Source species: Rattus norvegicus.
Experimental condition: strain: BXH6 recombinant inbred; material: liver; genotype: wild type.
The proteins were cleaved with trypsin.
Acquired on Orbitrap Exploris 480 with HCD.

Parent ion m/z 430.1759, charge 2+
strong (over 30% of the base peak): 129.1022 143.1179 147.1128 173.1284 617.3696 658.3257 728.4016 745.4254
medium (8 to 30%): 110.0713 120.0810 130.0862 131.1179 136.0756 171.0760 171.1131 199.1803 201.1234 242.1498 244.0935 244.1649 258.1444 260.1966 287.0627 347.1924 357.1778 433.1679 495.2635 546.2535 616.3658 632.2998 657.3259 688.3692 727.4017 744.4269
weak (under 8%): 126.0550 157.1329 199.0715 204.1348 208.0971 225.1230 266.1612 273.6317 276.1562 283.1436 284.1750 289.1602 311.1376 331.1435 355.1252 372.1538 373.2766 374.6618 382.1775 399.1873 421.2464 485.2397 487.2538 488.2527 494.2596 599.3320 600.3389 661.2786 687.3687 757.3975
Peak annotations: 110.0713 imm. H; 129.1022 y1-H2O; 130.0862 y1-NH3; 147.1128 y1; 171.0760 a2; 199.0715 b2; 266.1612 y2-H2O; 273.6317 y4(2+); 284.1750 y2; 331.1435 y5(2+); 374.6618 y6(2+); 433.1679 y3; 546.2535 y4; 661.2786 y5
Proposed peptide: [Gln->pyro-Glu]-QSDIC[Methylthio]HK (0.99)
Explained intensity: 21%
From protein: ATP-binding cassette sub-family G member 5 (Abcg5, Q99PE7)
Organism: Rattus norvegicus
Stretches of unproven order: none